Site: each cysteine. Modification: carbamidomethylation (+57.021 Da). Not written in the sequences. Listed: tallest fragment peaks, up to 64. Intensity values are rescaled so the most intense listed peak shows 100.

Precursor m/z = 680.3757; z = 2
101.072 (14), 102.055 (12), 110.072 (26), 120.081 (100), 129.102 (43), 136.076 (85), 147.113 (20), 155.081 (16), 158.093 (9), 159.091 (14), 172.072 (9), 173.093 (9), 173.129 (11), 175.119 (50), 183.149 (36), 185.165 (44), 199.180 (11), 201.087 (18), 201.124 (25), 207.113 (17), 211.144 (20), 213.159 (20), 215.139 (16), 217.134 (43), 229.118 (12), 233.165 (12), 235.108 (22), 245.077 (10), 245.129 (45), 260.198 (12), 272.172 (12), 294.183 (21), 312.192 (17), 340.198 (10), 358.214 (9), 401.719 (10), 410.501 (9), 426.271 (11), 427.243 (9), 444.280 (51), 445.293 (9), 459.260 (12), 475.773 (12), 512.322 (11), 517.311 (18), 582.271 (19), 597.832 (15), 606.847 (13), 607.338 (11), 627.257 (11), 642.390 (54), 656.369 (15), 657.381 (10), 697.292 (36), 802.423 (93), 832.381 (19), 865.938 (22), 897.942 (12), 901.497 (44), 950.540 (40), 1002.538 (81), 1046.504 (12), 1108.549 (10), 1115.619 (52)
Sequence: FPLTVCPSAVLR - 99%
Molecular formula: C62H102N16O16S
Monoisotopic mass: 1358.7380 Da
Share of listed intensity explained: 54%
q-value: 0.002
Protein match: Adenosine kinase (DPMN_025566, A0A9D4LPI6)
Residues: 195-206
Cleavage: one end was not made by the enzyme
Order not fixed by the main ion series: P7-L11
Ion assignments:
* 175.12 = y1
* 642.39 = y6
* 802.42 = y7
* 401.72 = y7 2+
* 901.50 = y8
* 1002.54 = y9
* 1115.62 = y10
* 606.85 = y11 2+
* 245.13 = b2
* 358.21 = b3
* 459.26 = b4
* 158.09 = y1-NH3
* 597.83 = y11-H2O 2+
* 340.20 = b3-H2O
* 217.13 = a2
* 173.13 = int TV-CO
* 183.15 = int PL-CO
* 185.17 = int VL-CO
* 201.12 = int TV
* 211.14 = int PL
* 213.16 = int VL
* 215.14 = int LT
* 294.18 = int PLT-H2O
* 312.19 = int PLT
* 120.08 = Imm-F

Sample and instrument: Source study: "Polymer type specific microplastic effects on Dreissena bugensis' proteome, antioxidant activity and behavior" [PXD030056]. Biological source: Dreissena rostriformis bugensis. Sample conditions: material: digestive gland. Protein digestion was performed with trypsin. What were the spectra measured on? Q Exactive HF-X.